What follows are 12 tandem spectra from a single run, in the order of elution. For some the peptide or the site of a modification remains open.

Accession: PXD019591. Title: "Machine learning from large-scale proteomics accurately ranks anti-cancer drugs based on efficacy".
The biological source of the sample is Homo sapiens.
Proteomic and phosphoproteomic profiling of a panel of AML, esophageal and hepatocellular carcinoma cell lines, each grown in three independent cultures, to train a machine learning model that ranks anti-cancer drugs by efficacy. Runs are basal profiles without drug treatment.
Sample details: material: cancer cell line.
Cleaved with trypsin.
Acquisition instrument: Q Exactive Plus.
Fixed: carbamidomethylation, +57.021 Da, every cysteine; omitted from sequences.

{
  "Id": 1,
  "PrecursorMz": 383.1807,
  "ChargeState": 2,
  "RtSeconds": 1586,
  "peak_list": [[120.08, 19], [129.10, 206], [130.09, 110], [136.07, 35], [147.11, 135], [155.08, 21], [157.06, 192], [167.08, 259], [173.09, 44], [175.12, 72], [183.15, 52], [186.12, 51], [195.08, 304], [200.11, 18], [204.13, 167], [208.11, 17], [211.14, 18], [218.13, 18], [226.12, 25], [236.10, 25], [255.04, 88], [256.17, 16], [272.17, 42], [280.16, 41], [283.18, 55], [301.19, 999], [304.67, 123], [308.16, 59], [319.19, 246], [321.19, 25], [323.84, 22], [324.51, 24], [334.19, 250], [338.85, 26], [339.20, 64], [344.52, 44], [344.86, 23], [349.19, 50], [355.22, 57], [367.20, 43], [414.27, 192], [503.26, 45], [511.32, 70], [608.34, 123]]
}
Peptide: SS[+79.9663]PLPGK 85%; alternatively S[+79.9663]SPLPGK 10%
Explained intensity: 59%
Matched peaks (first sequence):
  147.11 y1
  204.13 y2
  301.19 y3
  414.27 y4
  511.32 y5
  256.17 y5 2+
  255.04 b2
  129.10 y1-H2O
  130.09 y1-NH3
  186.12 y2-H2O
  283.18 y3-H2O
  157.06 b2-H3PO4
  367.20 b4-H3PO4
  334.19 precursor-H3PO4 2+
  155.08 internal PG
  183.15 internal PL-CO
  211.14 internal PL

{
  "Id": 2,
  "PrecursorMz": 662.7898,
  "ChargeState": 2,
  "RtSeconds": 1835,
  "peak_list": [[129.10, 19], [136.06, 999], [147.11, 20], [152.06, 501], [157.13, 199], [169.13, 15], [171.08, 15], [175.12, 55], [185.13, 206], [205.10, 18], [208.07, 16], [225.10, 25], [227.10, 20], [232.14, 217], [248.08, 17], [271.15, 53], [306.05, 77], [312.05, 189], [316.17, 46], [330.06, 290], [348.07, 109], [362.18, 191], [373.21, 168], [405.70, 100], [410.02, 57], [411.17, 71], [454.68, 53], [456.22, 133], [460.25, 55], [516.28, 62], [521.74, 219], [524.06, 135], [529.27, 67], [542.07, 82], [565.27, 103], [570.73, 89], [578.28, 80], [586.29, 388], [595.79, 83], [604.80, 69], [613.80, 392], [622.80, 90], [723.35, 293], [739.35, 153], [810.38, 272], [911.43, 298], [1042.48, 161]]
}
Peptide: ALMTSHGS[+79.9663]VEGR 99%
Explained intensity: 52%
Taxon: Homo sapiens
Matched peaks:
  175.12 y1
  232.14 y2
  460.25 y4
  411.17 y7 2+
  454.68 y8 2+
  570.73 y10 2+
  185.13 b2
  316.17 b3
  529.27 y5-H3PO4
  586.29 y6-H3PO4
  723.35 y7-H3PO4
  362.18 y7-H3PO4 2+
  810.38 y8-H3PO4
  405.70 y8-H3PO4 2+
  911.43 y9-H3PO4
  456.22 y9-H3PO4 2+
  1042.48 y10-H3PO4
  521.74 y10-H3PO4 2+
  578.28 y11-H3PO4 2+
  157.13 a2
  613.80 precursor-H3PO4 2+
  225.10 internal SH

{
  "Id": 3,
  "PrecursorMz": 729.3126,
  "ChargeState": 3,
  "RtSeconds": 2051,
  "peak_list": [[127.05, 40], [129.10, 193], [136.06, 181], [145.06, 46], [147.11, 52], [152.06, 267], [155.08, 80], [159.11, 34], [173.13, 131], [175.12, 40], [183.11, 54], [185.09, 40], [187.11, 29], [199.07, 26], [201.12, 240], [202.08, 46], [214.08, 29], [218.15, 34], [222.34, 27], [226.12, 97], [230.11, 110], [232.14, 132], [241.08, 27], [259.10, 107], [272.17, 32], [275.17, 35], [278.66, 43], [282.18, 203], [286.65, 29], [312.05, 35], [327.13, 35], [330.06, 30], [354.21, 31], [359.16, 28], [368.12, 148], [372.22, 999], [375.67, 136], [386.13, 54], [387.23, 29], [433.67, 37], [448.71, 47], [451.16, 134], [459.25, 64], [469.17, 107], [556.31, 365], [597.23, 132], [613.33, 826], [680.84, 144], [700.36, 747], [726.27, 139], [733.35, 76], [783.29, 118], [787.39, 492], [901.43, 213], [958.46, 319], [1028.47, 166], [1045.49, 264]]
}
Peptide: LSVSS[+79.9663]NDTQESGNSSGPSPGAK 70%; alternatively LSVS[+79.9663]SNDTQESGNSSGPSPGAK 15%; alternatively LSVSSNDT[+79.9663]QESGNSSGPSPGAK 10%
Taxon: Homo sapiens
Matched peaks (first sequence):
  147.11 y1
  218.15 y2
  275.17 y3
  372.22 y4
  459.25 y5
  556.31 y6
  278.66 y6 2+
  613.33 y7
  700.36 y8
  787.39 y9
  901.43 y10
  958.46 y11
  1045.49 y12
  201.12 b2
  387.23 b4
  783.29 b7
  129.10 y1-H2O
  354.21 y4-H2O
  1028.47 y12-NH3
  183.11 b2-H2O
  282.18 b3-H2O
  173.13 a2
  127.05 internal SG-H2O
  145.06 internal SG
  155.08 internal GP
  159.11 internal SV-CO
  185.09 internal PS
  187.11 internal SV
  202.08 internal NS
  226.12 internal PGA
  230.11 internal TQ
  259.10 internal SGN
  359.16 internal TQE

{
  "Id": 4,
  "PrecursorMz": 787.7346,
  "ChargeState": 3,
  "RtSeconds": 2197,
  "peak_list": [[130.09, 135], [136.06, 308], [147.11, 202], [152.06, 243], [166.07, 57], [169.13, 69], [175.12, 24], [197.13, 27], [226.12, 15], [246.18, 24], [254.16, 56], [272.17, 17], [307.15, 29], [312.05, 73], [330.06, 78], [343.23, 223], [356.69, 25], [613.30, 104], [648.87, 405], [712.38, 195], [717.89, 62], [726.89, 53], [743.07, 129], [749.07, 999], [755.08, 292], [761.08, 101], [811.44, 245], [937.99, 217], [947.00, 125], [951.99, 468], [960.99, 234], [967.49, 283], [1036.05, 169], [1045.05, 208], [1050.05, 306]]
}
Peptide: RPTSNGVVSS[+79.9663]PNSTSRPTLPVK 75%; alternatively RPTSNGVVS[+79.9663]SPNSTSRPTLPVK 10%
Taxon: Homo sapiens
Matched peaks (first sequence):
  147.11 y1
  246.18 y2
  343.23 y3
  648.87 y12 2+
  254.16 b2
  613.30 b6
  307.15 b6 2+
  712.38 b7
  356.69 b7 2+
  811.44 b8
  130.09 y1-NH3
  726.89 y14-H3PO4 2+
  967.49 b10-H3PO4
  960.99 b19-H3PO4 2+
  755.08 precursor-H3PO4 3+
  169.13 internal PV-CO
  197.13 internal PV

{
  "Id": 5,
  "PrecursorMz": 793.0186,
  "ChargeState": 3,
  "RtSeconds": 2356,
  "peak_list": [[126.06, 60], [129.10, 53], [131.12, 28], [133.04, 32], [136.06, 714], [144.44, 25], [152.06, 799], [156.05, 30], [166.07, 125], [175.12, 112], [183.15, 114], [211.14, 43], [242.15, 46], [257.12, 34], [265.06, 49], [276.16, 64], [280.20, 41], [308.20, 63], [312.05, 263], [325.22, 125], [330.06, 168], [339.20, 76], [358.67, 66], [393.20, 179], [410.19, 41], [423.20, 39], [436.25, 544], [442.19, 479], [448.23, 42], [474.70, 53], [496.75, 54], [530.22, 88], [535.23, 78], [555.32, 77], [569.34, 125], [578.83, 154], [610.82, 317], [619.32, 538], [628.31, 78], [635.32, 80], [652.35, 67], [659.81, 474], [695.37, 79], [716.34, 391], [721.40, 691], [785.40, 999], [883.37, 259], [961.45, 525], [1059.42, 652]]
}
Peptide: LQQQHS[+79.9663]EQPPLQPS[+79.9663]PVM[+15.9949]TR 90%
Explained intensity: 58%
Taxon: Homo sapiens
Matched peaks:
  175.12 y1
  276.16 y2
  423.20 y3
  619.32 y5
  883.37 y7
  442.19 y7 2+
  659.81 y11 2+
  242.15 b2
  635.32 b5
  1059.42 b8
  530.22 b8 2+
  555.32 y5-CH4SO
  785.40 y7-H3PO4
  393.20 y7-H3PO4 2+
  410.19 y7-CH4SO 2+
  610.82 y11-H3PO4 2+
  961.45 b8-H3PO4
  183.15 internal PL-CO
  211.14 internal PL
  257.12 internal QQ
  265.06 internal PS[+79.9663]
  308.20 internal PPL
  339.20 internal PLQ
  436.25 internal QPPL

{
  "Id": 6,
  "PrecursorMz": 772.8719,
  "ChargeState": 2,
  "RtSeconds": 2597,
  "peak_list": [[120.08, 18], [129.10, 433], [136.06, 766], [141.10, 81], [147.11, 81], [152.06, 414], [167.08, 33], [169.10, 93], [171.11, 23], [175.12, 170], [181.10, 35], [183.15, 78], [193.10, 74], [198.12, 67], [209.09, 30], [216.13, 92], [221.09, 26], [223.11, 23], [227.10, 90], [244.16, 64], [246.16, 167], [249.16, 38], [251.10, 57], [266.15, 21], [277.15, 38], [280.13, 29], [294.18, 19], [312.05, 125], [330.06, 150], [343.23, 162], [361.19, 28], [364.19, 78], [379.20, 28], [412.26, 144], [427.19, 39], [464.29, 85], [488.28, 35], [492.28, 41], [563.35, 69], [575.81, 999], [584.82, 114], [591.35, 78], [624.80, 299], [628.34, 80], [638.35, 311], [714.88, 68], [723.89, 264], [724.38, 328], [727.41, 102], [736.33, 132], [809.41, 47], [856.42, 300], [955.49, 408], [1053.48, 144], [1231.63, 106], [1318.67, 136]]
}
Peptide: KSYIVMSPES[+79.9663]PVK 99%
Explained intensity: 42%
Taxon: Homo sapiens
Matched peaks:
  147.11 y1
  343.23 y3
  736.33 y6
  216.13 b2
  379.20 b3
  492.28 b4
  591.35 b5
  129.10 y1-H2O
  412.26 y4-H3PO4
  638.35 y6-H3PO4
  856.42 y8-H3PO4
  955.49 y9-H3PO4
  1231.63 y11-H3PO4
  1318.67 y12-H3PO4
  198.12 b2-H2O
  361.19 b3-H2O
  464.29 a4
  563.35 a5
  723.89 precursor-H3PO4 2+
  364.19 internal SYI
  724.38 precursor-H3PO4 2+ iso1

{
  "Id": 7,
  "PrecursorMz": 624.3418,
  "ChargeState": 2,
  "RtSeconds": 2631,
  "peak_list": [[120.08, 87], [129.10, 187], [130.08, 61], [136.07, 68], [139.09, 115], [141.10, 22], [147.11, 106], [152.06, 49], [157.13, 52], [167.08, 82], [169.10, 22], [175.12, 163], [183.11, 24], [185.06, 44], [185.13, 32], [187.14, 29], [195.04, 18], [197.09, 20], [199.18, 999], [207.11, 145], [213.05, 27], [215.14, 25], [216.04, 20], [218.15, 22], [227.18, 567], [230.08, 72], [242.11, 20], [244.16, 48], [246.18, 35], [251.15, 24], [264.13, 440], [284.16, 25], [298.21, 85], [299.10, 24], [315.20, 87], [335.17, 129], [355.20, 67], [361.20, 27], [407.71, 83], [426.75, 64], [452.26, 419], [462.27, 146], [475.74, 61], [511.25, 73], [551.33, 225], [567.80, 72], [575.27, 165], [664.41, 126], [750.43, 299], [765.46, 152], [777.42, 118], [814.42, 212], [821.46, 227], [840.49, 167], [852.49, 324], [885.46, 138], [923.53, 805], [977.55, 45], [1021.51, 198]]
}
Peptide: LLASTLVHS[+79.9663]VK 98%
Explained intensity: 60%
Taxon: Homo sapiens
Matched peaks:
  147.11 y1
  246.18 y2
  475.74 y8 2+
  1021.51 y9
  511.25 y9 2+
  567.80 y10 2+
  227.18 b2
  298.21 b3
  129.10 y1-H2O
  130.08 y1-NH3
  315.20 y3-H3PO4
  452.26 y4-H3PO4
  551.33 y5-H3PO4
  664.41 y6-H3PO4
  765.46 y7-H3PO4
  852.49 y8-H3PO4
  426.75 y8-H3PO4 2+
  923.53 y9-H3PO4
  462.27 y9-H3PO4 2+
  199.18 a2
  157.13 internal LA-CO
  185.13 internal LA
  187.14 internal TL-CO
  215.14 internal TL

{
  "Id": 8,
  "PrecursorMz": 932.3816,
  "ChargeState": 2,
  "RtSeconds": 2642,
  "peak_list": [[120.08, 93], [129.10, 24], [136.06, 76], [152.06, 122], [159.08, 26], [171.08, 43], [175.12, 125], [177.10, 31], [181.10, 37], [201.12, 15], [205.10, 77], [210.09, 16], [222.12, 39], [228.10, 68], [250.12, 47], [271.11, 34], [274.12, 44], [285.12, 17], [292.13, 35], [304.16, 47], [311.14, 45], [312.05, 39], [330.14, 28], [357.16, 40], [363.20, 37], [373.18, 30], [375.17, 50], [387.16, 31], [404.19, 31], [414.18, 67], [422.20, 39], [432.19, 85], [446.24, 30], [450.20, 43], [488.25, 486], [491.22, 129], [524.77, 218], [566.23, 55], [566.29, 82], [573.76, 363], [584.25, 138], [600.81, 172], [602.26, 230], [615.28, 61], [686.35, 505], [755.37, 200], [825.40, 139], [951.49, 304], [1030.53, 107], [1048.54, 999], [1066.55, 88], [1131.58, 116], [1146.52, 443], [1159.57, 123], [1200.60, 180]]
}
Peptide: FGSTGST[+79.9663]PPVS[+79.9663]PTPSER 75%; alternatively FGSTGS[+79.9663]TPPVS[+79.9663]PTPSER 15%
Taxon: Homo sapiens
Matched peaks (first sequence):
  175.12 y1
  304.16 y2
  488.25 y4
  686.35 y6
  1146.52 y10
  573.76 y10 2+
  205.10 b2
  292.13 b3
  450.20 b5
  373.18 y3-H2O
  755.37 y7-H3PO4
  951.49 y9-H3PO4
  1048.54 y10-H3PO4
  524.77 y10-H3PO4 2+
  615.28 y11-H3PO4 2+
  274.12 b3-H2O
  375.17 b4-H2O
  432.19 b5-H2O
  177.10 a2
  422.20 a5
  159.08 internal TG
  120.08 imm(F)

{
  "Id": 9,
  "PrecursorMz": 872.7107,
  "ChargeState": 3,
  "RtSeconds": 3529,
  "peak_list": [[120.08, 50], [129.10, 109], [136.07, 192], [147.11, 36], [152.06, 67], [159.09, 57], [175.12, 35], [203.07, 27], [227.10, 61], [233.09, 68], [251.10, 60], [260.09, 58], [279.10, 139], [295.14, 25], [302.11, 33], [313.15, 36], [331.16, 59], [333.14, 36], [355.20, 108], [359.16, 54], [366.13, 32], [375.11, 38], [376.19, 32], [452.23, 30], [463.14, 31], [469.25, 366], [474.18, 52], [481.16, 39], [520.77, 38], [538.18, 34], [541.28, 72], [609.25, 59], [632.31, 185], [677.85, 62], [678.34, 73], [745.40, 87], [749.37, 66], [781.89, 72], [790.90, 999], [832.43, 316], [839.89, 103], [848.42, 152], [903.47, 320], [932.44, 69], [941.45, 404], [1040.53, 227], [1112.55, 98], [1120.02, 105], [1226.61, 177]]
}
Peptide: YDSDGVWDPEKWHASLYPAS[+79.9663]GR 99%
Explained intensity: 80%
Taxon: Homo sapiens
Matched peaks:
  175.12 y1
  839.89 y14 2+
  279.10 b2
  366.13 b3
  481.16 b4
  538.18 b5
  469.25 y5-H3PO4
  632.31 y6-H3PO4
  745.40 y7-H3PO4
  832.43 y8-H3PO4
  903.47 y9-H3PO4
  1040.53 y10-H3PO4
  520.77 y10-H3PO4 2+
  1226.61 y11-H3PO4
  677.85 y12-H3PO4 2+
  790.90 y14-H3PO4 2+
  848.42 y15-H3PO4 2+
  941.45 y16-H3PO4 2+
  463.14 b4-H2O
  251.10 a2
  203.07 internal DS
  227.10 internal PE
  260.09 internal SDG
  302.11 internal WD
  355.20 internal PEK
  359.16 internal SDGV
  375.11 internal DSDG
  541.28 internal PEKW
  136.07 imm(Y)
  159.09 imm(W)

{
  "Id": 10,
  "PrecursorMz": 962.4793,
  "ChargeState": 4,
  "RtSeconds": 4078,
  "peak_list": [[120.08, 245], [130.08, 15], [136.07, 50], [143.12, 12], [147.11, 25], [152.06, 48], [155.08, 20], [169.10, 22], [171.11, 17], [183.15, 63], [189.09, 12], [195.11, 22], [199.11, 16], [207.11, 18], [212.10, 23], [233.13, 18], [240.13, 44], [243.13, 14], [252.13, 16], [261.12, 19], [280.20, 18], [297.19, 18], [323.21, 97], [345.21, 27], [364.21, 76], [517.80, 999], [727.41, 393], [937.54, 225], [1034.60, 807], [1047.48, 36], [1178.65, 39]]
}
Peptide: FTSSQTQS[+79.9663]PTPPKPPSPSFELGLSSFPPLPGAAGNLK 15%; alternatively FTSSQTQSPTPPKPPS[+79.9663]PSFELGLSSFPPLPGAAGNLK 15%; alternatively FTSSQTQSPT[+79.9663]PPKPPSPSFELGLSSFPPLPGAAGNLK 5%
Matched peaks (first sequence):
  147.11 y1
  727.41 y8
  364.21 y8 2+
  937.54 y10
  1034.60 y11
  517.80 y11 2+
  130.08 y1-NH3
  1047.48 b10-H3PO4
  143.12 internal LG-CO
  155.08 internal PG
  171.11 internal LG
  189.09 internal TS
  195.11 internal PP
  199.11 internal PT
  243.13 internal EL
  323.21 internal PPK
  120.08 imm(F)

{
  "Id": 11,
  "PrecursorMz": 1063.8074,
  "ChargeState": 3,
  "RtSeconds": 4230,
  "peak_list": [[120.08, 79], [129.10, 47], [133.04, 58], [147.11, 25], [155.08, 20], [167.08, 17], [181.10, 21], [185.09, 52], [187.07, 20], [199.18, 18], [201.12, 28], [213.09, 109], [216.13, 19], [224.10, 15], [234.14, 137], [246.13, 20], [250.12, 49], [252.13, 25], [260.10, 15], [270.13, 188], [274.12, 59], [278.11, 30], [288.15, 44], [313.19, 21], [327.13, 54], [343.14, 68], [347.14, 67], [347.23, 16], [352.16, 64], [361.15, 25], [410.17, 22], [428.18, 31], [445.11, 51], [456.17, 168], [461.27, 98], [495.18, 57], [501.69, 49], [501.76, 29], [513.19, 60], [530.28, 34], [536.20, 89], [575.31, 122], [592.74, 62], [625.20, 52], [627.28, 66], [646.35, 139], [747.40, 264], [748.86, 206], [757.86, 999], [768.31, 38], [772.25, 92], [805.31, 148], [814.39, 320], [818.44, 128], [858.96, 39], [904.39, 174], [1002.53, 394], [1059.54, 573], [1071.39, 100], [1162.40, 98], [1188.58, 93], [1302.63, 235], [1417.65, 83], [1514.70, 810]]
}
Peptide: NYS[+79.9663]PTEMVCISSLLPDGGEGPSATANGGLSK 99%
Explained intensity: 87%
Taxon: Homo sapiens
Matched peaks:
  147.11 y1
  234.14 y2
  347.23 y3
  461.27 y5
  575.31 y6
  646.35 y7
  747.40 y8
  818.44 y9
  1002.53 y11
  501.76 y11 2+
  1059.54 y12
  530.28 y12 2+
  1188.58 y13
  1302.63 y15
  1417.65 y16
  1514.70 y17
  757.86 y17 2+
  814.39 y18 2+
  278.11 b2
  445.11 b3
  772.25 b6
  1162.40 b9
  129.10 y1-H2O
  216.13 y2-H2O
  748.86 y17-H2O 2+
  260.10 b2-H2O
  347.14 b3-H3PO4
  625.20 b5-H2O
  805.31 b7-H3PO4
  904.39 b8-H3PO4
  250.12 a2
  155.08 internal GP
  167.08 internal PS-H2O
  185.09 internal PS
  187.07 internal GE
  201.12 internal IS
  213.09 internal PD
  246.13 internal CI-CO
  274.12 internal CI
  288.15 internal ISS
  327.13 internal PDGG
  343.14 internal CIS-H2O
  361.15 internal CIS
  456.17 internal PDGGE
  513.19 internal PDGGEG
  133.04 imm(C(cam))

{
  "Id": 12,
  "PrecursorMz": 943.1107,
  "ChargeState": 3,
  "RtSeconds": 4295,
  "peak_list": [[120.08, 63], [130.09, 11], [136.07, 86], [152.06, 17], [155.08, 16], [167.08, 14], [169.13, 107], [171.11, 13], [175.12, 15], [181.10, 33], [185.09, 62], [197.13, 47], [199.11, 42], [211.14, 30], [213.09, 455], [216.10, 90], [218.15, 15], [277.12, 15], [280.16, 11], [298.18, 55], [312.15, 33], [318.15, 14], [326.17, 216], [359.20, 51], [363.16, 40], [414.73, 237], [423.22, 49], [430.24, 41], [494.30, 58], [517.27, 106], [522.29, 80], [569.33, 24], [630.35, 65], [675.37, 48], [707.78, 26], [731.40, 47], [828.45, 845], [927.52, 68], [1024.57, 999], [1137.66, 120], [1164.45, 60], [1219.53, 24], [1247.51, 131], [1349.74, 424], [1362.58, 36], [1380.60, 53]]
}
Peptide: SQFFEQGSSDS[+79.9663]VVPDLPVPTISAPSR 45%; alternatively SQFFEQGS[+79.9663]SDSVVPDLPVPTISAPSR 30%; alternatively SQFFEQGSS[+79.9663]DSVVPDLPVPTISAPSR 25%
Taxon: Homo sapiens
Matched peaks (first sequence):
  175.12 y1
  359.20 y3
  430.24 y4
  517.27 y5
  630.35 y6
  731.40 y7
  828.45 y8
  414.73 y8 2+
  927.52 y9
  1024.57 y10
  1137.66 y11
  569.33 y11 2+
  1349.74 y13
  675.37 y13 2+
  216.10 b2
  363.16 b3
  1380.60 b13-H3PO4
  167.08 internal PS-H2O
  169.13 internal VP-CO
  171.11 internal PT-CO
  181.10 internal PT-H2O
  185.09 internal PS
  197.13 internal VP
  199.11 internal PT
  211.14 internal LP
  213.09 internal PD
  277.12 internal FE
  280.16 internal VPT-H2O
  298.18 internal VPT
  312.15 internal VPD
  326.17 internal PDL
  423.22 internal PDLP
  522.29 internal PDLPV
  120.08 imm(F)